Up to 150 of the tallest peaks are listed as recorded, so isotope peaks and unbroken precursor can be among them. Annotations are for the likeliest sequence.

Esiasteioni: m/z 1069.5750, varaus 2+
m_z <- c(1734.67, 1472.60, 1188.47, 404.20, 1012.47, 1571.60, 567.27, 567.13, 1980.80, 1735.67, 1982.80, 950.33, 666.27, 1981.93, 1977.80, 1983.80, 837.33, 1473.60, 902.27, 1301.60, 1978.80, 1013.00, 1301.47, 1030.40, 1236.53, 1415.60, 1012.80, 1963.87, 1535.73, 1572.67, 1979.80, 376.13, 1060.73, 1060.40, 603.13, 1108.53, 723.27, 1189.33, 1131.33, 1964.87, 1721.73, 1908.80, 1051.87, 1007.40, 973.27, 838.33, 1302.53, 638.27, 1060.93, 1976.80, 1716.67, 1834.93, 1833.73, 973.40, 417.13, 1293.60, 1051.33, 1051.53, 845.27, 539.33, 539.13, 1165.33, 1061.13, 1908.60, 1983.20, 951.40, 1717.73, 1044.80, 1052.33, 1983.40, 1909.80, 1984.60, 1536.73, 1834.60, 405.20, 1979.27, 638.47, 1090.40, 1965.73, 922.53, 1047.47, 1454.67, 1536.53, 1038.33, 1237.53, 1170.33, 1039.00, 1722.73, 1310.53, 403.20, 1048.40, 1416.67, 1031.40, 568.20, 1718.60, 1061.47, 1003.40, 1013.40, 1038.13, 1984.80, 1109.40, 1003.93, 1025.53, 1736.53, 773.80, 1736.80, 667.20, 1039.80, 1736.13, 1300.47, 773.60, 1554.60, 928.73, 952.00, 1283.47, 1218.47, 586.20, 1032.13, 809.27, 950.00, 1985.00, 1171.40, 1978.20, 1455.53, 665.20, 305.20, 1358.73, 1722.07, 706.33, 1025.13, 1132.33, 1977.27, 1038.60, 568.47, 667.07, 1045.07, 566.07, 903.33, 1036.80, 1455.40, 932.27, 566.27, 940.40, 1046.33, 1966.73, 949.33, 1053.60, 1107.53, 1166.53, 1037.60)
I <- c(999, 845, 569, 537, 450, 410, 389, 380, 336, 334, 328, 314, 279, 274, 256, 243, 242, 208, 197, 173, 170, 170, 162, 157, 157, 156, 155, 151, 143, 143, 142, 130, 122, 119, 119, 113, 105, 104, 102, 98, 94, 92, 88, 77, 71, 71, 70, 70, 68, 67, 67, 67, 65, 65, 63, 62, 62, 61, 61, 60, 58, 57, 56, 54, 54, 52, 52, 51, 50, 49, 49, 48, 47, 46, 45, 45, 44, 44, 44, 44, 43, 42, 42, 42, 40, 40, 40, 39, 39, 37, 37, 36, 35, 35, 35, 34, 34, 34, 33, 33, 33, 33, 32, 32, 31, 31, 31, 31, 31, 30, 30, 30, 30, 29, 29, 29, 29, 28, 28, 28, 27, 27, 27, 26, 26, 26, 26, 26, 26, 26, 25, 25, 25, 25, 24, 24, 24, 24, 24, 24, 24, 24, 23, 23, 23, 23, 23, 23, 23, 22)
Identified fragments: 1734.67 (y16); 1472.60 (y14); 1188.47 (y11); 404.20 (b1); 1571.60 (y15); 567.27 (b2); 1735.67 (y16 isotope); 950.33 (b6); 666.27 (b3); 837.33 (b5); 1473.60 (y14 isotope); 902.27 (y7); 1301.60 (y12); 1030.40 (y9); 1236.53 (b10); 1415.60 (y13); 1963.87 (b16); 1535.73 (b12); 1572.67 (y15 isotope); 376.13 (a1); 1060.73 (parent-H2O++); 603.13 (y5); 1108.53 (b8); 723.27 (b4); 1189.33 (y11 isotope); 1131.33 (y10); 1964.87 (b16 isotope); 1721.73 (b14); 1007.40 (b7); 973.27 (y8); 838.33 (b5 isotope); 1302.53 (y12 isotope); 638.27 (a3); 1716.67 (y16-H2O); 417.13 (y3); 1293.60 (b11); 845.27 (y6); 539.33 (a2); 951.40 (b6 isotope); 405.20 (b1 isotope); 1090.40 (b8-H2O); 922.53 (a6); 1454.67 (y14-H2O); 1536.53 (b12 isotope); 1237.53 (b10 isotope); 1416.67 (y13 isotope); 1031.40 (y9 isotope); 568.20 (b2 isotope); 1109.40 (b8 isotope); 1554.60 (y15-NH3); 1283.47 (y12-H2O); 1218.47 (b10-H2O); 809.27 (a5); 1132.33 (y10 isotope); 667.07 (b3 isotope); 903.33 (y7 isotope)
Sequences that fit:
#1 (tmtpro)-VYVGNLGTGAGK(glut)GELER (confidence 90%)
Mods: a TMTpro tag on the N-terminus and glutarylation on K12 | Share of listed intensity explained: 58% | Backbone bonds with an ion: 14 of 16 | Observed mass: 2137.135 Da

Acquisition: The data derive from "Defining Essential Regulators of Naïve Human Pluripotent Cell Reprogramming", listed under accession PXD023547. The sample material stems from Homo sapiens. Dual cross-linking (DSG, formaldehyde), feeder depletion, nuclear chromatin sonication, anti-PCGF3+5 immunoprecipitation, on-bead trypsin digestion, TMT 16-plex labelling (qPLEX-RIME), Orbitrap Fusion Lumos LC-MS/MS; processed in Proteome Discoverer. Sample details: material: pluripotent stem cell chromatin; extract: anti-PCGF3+5 chromatin immunoprecipitation (RIME). Proteins were proteolysed with trypsin. Acquisition details: instrument Orbitrap Fusion Lumos, fragmentation CID. MS2 resolution: low (0.5 m/z tolerance).